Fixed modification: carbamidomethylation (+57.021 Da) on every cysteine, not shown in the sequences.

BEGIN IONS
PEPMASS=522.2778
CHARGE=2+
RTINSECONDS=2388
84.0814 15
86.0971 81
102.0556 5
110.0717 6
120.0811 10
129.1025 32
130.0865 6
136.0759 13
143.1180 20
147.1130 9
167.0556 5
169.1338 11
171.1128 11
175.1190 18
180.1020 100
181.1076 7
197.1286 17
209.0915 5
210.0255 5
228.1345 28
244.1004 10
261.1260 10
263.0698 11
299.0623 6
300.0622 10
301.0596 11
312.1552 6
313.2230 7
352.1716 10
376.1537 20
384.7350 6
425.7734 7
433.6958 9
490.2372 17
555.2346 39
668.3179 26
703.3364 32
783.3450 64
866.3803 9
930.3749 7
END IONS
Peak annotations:
m/z 86.0971: imm L/I
m/z 143.1180: a2
m/z 171.1128: b2
m/z 175.1190: y1
m/z 228.1345: b3
m/z 352.1716: y6²⁺
m/z 703.3364: y6
Candidate sequences:
* GIGLPSDTQR: 90%
Modified residues: none
Elemental formula: C43H74N14O16
Protein: Uncharacterized protein (Esi_0039_0075, D7FZY5)
Position in protein: 219-228
Precursor neutral mass: 1042.541 Da
Order taken from the database: G1-I2, P5-Q9
Another precursor seems to contribute: LM(ox)DLGCYR (2+), giving b2 261.1260, b3 376.1537, y4 555.2346, y5 668.3179, y6 783.3450, y7 930.3749

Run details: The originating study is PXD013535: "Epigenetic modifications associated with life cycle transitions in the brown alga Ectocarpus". The sample was obtained from Ectocarpus siliculosus. Experimental condition: strain: Ec32; material: histones from isolated nuclei; extract: acid-extracted histones, SDS-PAGE gel band, protease digest. Digested with trypsin. Fragment spectra were generated by HCD and measured on Q Exactive HF-X.